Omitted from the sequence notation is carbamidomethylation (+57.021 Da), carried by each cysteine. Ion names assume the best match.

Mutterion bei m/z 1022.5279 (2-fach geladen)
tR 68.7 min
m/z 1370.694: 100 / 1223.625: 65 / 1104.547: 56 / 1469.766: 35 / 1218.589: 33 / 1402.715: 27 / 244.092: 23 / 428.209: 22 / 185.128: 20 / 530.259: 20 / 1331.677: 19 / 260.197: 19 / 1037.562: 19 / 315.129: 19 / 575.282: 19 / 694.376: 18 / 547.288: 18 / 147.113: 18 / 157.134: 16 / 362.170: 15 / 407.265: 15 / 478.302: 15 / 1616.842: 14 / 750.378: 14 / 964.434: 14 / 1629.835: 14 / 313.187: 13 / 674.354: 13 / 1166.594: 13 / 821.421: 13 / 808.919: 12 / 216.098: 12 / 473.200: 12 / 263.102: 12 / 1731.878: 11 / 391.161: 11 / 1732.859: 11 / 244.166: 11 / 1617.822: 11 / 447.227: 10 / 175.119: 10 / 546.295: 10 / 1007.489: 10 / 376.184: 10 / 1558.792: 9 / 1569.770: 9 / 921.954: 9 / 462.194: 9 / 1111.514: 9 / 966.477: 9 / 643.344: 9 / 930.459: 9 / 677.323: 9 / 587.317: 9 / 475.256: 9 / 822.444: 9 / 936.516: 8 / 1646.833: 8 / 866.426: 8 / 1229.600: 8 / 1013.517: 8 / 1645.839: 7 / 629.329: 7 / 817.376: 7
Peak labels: 147.11: y1, 157.13: a2, 185.13: b2, 216.10: internal TN, 244.09: internal QD, 260.20: y2, 263.10: internal DF, 313.19: b3, 315.13: internal AQD, 362.17: internal DFV, 391.16: internal QDF, 407.27: y3, 428.21: b4, 462.19: internal AQDF, 478.30: y4, 547.29: a5, 575.28: b5, 674.35: b6, 694.38: y6, 808.92: y14 2+, 821.42: b7, 866.43: y15 2+, 921.95: y16-NH3 2+, 930.46: y16 2+, 936.52: y8, 1007.49: b9, 1013.52: precursor-H2O 2+, 1037.56: y9, 1166.59: y10, 1223.63: y11, 1370.69: y12, 1469.77: y13, 1616.84: y14
Suggested sequence: LAQDFVFGETNKSEAFLK
Assignment confidence: 0.99
Modifications: none
Formula: C94H142N22O29
Calculated mass: 2043.0313 Da
Bonds covered: 14 of 17
Source protein: Elongation factor 1-gamma (103316711, A0A7M7H607)
Residues: 31-48
Taxon: Nasonia vitripennis
Order taken from the database: L1-A2, N11-K12, S13-E14

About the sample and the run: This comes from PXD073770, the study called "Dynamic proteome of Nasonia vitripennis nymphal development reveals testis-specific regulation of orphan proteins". The sample material stems from Nasonia vitripennis. Cleaved with trypsin. MS/MS acquired on Q Exactive HF.